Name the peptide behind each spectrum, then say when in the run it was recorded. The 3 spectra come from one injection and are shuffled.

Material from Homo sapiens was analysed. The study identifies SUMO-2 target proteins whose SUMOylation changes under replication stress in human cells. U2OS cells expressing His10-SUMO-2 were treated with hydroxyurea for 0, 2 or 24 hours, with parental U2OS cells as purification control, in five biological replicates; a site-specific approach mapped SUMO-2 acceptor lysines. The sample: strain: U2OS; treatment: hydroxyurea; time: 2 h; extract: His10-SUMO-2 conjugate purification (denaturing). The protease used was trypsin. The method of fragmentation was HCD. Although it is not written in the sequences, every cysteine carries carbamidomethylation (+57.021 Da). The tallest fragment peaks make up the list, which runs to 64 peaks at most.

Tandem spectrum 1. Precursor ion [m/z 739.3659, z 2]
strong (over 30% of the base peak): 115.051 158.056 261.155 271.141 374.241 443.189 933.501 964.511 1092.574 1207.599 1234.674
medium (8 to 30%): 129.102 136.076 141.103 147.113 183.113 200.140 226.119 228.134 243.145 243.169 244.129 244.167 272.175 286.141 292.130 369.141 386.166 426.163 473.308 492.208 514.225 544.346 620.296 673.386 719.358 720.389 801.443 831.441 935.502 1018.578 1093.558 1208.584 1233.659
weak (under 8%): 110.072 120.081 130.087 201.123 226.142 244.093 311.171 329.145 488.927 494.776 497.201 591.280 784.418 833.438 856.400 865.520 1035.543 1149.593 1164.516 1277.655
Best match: [+43.0058]-NLDGAYQEAVINK (0.99)
Peak labels: {"129.10": "y1-H2O", "130.09": "y1-NH3", "136.08": "imm Y", "147.11": "y1", "158.06": "b1", "200.14": "int(IN-CO)", "228.13": "int(IN)", "243.15": "a2", "244.09": "int(DGA)", "244.13": "y2-NH3", "261.16": "y2", "271.14": "b2", "286.14": "int(LDG)", "292.13": "int(YQ)", "329.15": "int(QEA)", "369.14": "b3-NH3", "374.24": "y3", "386.17": "b3", "426.16": "b4-NH3", "443.19": "b4", "473.31": "y4", "492.21": "int(AYQE)", "497.20": "b5-NH3", "514.23": "b5", "544.35": "y5", "673.39": "y6", "784.42": "y7-NH3", "801.44": "y7", "964.51": "y8", "1035.54": "y9", "1092.57": "y10", "1207.60": "y11"}
tR = 60.0 min

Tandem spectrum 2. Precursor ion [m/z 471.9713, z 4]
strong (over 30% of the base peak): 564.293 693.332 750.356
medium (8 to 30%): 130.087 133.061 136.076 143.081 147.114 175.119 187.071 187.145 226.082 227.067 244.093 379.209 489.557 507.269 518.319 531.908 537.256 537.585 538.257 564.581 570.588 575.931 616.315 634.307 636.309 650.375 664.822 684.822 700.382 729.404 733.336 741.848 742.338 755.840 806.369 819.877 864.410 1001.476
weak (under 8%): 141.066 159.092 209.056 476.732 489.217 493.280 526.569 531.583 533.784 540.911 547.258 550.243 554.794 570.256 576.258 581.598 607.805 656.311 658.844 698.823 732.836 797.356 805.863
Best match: AADQNGGGGRHNWGQGFR (0.99)
Peak labels: {"143.08": "b2", "159.09": "imm W", "175.12": "y1", "187.07": "int(AD)", "244.09": "int(DQ)", "379.21": "y3", "507.27": "y4", "547.26": "y5-NH3", "564.29": "y5", "581.60": "y16+++", "607.81": "y10++", "636.31": "y11++", "656.31": "y12-NH3++", "664.82": "y12++", "684.82": "y13-NH3++", "693.33": "y13++", "733.34": "y6-NH3", "741.85": "y14-NH3++", "750.36": "y6", "805.86": "y15-NH3++", "864.41": "y7", "1001.48": "y8"}
tR = 29.9 min

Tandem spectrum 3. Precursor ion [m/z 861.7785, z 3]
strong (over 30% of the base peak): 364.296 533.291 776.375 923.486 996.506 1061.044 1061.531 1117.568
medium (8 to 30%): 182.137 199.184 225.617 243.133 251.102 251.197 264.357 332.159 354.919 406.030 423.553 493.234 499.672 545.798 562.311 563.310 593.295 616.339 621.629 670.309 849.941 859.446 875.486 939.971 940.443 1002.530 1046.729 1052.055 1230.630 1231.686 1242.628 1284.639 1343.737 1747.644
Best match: VSYLEIYNEEILDLLCPSREK (0.90)
Peak labels: {"332.16": "b3-H2O", "493.23": "int(SYLE)", "616.34": "y5", "776.38": "y6", "939.97": "y15++", "996.51": "y16++", "1002.53": "y8", "1061.04": "y17++", "1117.57": "y9", "1230.63": "y10", "1242.63": "y20++", "1343.74": "y11"}
tR = 99.9 min